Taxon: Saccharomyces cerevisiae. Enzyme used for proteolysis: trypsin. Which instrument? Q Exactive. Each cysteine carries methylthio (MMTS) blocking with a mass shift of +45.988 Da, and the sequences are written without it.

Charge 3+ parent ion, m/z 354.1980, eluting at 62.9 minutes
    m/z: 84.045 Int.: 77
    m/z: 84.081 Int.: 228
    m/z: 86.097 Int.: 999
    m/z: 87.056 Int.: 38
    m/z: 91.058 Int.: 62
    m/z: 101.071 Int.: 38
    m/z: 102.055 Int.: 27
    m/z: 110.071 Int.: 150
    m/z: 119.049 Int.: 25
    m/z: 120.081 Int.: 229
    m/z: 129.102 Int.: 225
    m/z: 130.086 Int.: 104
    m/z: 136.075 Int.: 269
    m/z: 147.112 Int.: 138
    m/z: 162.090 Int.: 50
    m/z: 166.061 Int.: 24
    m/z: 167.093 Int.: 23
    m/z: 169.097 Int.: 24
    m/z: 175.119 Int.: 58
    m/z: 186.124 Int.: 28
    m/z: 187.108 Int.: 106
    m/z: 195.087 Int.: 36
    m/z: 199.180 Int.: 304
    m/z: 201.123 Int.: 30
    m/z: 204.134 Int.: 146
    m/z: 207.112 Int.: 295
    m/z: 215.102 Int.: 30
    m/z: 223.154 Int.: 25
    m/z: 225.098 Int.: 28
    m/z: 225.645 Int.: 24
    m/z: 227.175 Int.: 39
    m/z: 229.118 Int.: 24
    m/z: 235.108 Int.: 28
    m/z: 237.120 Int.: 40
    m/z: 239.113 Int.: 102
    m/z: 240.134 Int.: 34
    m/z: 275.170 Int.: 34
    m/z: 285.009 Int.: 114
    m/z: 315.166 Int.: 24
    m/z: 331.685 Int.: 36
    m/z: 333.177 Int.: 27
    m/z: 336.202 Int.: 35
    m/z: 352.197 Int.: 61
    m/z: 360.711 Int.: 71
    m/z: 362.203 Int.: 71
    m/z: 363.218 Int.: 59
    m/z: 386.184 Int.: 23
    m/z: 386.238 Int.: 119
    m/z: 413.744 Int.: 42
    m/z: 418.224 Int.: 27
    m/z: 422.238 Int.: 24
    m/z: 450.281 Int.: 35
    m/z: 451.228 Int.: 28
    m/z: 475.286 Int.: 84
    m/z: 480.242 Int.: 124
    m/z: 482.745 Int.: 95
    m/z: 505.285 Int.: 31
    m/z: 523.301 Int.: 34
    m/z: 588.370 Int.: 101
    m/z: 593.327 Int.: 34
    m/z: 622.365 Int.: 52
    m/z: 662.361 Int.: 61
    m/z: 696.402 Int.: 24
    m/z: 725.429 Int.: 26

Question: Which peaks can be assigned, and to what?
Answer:
y1	147.112
y2	275.170
y3	362.203
y4	475.286
y5	588.370
y6	725.429
y6(2+)	363.218
y7(2+)	413.744
b2	235.108
y1-H2O	129.102
y1-NH3	130.086
a2	207.112
internal IL-CO	199.180
internal LS	201.123
internal IL	227.175
internal TH	239.113
internal THI	352.197
internal FTH	386.184
imm. Q-NH3	84.045
imm. K-NH3	84.081
imm. L/I	86.097
imm. Q	101.071
imm. H	110.071
imm. F	120.081

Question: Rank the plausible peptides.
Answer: SFTHILSQK
Est. probability: 99%
Other contenders: none in contention

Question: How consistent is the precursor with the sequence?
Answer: m/z calculated: 354.1977. Resulting error: +0.8 ppm.

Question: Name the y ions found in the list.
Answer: y1, y2, y3, y4, y5, y6 and y7.

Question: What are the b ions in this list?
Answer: b2.